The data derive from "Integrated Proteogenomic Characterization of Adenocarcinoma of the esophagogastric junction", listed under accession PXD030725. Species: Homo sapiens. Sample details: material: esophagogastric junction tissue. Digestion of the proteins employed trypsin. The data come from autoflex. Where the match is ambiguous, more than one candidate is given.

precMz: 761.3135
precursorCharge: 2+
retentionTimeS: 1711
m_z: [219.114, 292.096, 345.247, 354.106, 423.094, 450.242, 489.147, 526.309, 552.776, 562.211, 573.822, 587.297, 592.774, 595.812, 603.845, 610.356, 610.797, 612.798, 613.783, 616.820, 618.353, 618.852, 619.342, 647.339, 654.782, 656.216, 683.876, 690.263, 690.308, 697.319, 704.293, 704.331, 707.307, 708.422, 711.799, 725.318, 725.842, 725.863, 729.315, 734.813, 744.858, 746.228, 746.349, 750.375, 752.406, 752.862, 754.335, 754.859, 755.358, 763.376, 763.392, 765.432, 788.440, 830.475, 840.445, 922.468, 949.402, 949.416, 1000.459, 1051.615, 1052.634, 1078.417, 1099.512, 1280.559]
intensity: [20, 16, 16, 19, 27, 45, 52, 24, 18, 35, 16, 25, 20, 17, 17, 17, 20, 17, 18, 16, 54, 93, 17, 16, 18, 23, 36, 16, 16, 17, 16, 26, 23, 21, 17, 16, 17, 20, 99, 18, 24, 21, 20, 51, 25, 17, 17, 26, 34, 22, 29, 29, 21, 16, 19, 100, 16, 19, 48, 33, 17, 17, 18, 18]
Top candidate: DC[Carbamidomethyl]M[Oxidation]VSYYHFQR
Probability correct: 90%
Could also be: -
Mods: carbamidomethylation on C2 and oxidation on M3
Formula: C66H92N18O20S2
Calculated monoisotopic mass: 1520.6177 Da
Error: -3.4 ppm
Matched intensity: 18%
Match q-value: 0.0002
Taxon: Homo sapiens
Measured neutral mass: 1520.612 Da
Explained peaks:
- prec-64^2+, 729.315
- y5, 750.375
- y7, 1000.459
- y3, 450.242
- b3, 423.094
- y4, 587.297
- y8, 1099.512